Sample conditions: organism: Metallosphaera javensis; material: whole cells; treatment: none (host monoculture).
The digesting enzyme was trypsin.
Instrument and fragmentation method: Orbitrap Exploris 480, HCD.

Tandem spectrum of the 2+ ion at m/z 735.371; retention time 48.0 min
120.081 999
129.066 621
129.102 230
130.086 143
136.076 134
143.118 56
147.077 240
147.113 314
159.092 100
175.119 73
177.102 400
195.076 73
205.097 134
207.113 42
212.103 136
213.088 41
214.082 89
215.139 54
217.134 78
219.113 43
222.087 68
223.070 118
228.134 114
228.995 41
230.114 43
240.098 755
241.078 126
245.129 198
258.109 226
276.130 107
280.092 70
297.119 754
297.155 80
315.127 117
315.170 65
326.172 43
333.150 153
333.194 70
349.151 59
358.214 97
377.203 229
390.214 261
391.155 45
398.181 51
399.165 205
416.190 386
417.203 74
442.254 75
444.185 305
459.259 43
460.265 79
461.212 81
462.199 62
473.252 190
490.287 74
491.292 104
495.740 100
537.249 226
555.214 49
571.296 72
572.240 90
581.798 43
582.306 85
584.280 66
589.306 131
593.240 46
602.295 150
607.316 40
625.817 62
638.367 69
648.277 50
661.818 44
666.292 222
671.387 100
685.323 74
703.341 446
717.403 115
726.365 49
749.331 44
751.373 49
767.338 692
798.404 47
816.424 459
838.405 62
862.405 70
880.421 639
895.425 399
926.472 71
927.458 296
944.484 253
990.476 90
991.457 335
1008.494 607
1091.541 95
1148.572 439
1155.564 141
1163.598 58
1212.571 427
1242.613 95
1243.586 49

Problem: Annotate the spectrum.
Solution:
immonium F	120.081
y9	895.425
immonium Y	136.076
b2	228.134
y12	1242.613
b3-H2O	297.155
y1	175.119
b3	315.170
y8	838.405
prec-H2O^2	726.365
y7	751.373

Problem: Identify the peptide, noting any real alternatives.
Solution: INSFIGSGGELGYR (0.99)

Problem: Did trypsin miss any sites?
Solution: There are none.

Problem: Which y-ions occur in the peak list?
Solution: y1, y7, y8, y9 and y12.

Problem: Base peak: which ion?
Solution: Peak at m/z 120.081, assigned immonium F: the immonium ion of phenylalanine.